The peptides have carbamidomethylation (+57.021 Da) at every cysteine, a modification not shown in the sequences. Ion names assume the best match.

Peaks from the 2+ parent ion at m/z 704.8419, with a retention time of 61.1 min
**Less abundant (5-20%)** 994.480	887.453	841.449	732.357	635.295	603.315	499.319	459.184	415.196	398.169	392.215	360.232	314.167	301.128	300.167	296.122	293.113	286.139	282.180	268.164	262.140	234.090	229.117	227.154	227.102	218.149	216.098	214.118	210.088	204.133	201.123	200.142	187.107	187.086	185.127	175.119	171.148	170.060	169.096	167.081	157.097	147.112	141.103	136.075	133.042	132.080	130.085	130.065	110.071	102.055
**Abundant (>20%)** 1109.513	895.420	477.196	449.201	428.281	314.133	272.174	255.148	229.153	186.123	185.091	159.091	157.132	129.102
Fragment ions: y1 +R at 175.119, y3 +GK at 360.232, y5 +NE at 603.315, y6 +E at 732.357, y7 +Y at 895.420, y8 +V at 994.480, y9 +D at 1109.513, b2 +WI at 300.167, b3 +D at 415.196, a2 at 272.174, imm. E at 102.055, imm. Y at 136.075, imm. W at 159.091
Proposed sequence: WIDVYENEGKR
P(correct): 99%
Modified residues: none
Monoisotopic mass: 1407.6783 Da
Matched intensity: 26%
Cleavages seen: 7 of 10
Measured neutral mass: 1407.669 Da
Order not shown by the fragments: W1-I2, N7-E8, G9-K10

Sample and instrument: Proteins were proteolysed with trypsin. Recorded with HCD fragmentation (instrument: Q Exactive).